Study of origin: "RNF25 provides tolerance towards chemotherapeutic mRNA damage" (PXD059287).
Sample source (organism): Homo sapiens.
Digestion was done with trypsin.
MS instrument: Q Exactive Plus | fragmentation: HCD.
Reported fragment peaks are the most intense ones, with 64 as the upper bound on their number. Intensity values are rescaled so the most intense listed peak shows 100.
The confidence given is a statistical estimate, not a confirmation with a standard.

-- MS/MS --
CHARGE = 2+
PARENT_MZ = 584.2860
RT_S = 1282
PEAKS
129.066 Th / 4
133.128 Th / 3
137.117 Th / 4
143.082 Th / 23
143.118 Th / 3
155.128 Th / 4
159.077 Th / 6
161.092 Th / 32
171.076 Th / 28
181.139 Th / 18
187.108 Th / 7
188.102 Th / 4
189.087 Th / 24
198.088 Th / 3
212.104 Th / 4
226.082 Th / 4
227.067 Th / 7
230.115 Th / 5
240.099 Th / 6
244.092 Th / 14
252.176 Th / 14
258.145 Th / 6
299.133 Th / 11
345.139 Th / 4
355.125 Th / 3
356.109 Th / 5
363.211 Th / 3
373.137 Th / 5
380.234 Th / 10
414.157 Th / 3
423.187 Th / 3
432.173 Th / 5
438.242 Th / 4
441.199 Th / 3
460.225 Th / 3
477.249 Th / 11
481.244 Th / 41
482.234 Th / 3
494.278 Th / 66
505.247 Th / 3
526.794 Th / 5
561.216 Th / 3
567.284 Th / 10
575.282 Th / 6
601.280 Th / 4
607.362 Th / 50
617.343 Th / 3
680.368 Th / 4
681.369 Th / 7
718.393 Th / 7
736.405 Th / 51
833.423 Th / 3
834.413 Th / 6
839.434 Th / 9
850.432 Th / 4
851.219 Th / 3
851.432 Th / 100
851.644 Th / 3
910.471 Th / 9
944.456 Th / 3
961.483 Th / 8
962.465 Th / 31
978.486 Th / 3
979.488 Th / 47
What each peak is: 161.092 (a2), 171.076 (b2-H2O), 181.139 (y1), 189.087 (b2), 212.104 (TQ-H2O internal), 230.115 (TQ internal), 244.092 (QD internal), 252.176 (y2), 299.133 (b3-H2O), 345.139 (TQD internal), 355.125 (QDE-H2O internal), 363.211 (y3-NH3), 373.137 (QDE internal), 380.234 (y3), 432.173 (b4), 477.249 (y4-NH3), 481.244 (y8-H2O(2+)), 494.278 (y4), 561.216 (b5), 575.282 (precursor-H2O(2+)), 607.362 (y5), 718.393 (y6-H2O), 736.405 (y6), 833.423 (y7-H2O), 851.432 (y7), 961.483 (y8-H2O), 962.465 (y8-NH3), 979.488 (y8)
Best candidate: STQDEINQAR[+6.0201]
Match confidence: very high, 99%
PTMs: a heavy SILAC label on R10; Formula: C39[13C]6H76N16O20; Error: -4.2 ppm; Backbone bonds with an ion: 8 of 9; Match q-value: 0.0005; Source protein: Epidermal growth factor receptor substrate 15-like 1 (EPS15L1, Q9UBC2); Location: 535-544; Protein's organism: Homo sapiens; Order not fixed by the main ion series: S1-T2